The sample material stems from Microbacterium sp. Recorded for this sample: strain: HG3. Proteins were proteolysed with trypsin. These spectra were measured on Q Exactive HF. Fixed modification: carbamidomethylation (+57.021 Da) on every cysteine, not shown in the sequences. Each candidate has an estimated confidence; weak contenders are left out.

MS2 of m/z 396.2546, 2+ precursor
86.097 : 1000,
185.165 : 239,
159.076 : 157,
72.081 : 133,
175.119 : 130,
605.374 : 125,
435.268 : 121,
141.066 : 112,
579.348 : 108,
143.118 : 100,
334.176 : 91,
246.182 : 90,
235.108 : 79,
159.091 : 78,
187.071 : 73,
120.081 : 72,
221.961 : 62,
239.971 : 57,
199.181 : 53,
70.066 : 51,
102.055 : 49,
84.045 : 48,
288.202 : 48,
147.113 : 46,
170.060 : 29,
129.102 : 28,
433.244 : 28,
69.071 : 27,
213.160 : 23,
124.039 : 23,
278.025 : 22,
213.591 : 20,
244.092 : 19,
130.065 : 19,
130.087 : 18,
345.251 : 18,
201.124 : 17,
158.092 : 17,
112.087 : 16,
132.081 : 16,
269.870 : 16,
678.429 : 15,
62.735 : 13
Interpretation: IVSFVVK 0.75 / LVSFVVK 0.25
Neutral mass: 790.495 Da
Explained peaks for the leading candidate:
* 72.081 = immonium V
* 86.097 = immonium L/I
* 120.081 = immonium F
* 129.102 = y1-H2O
* 130.087 = y1-NH3
* 147.113 = y1
* 185.165 = a2
* 213.160 = b2
* 235.108 = int SF
* 246.182 = y2
* 334.176 = int VSF
* 345.251 = y3
* 433.244 = int VSFV
* 579.348 = y5
* 678.429 = y6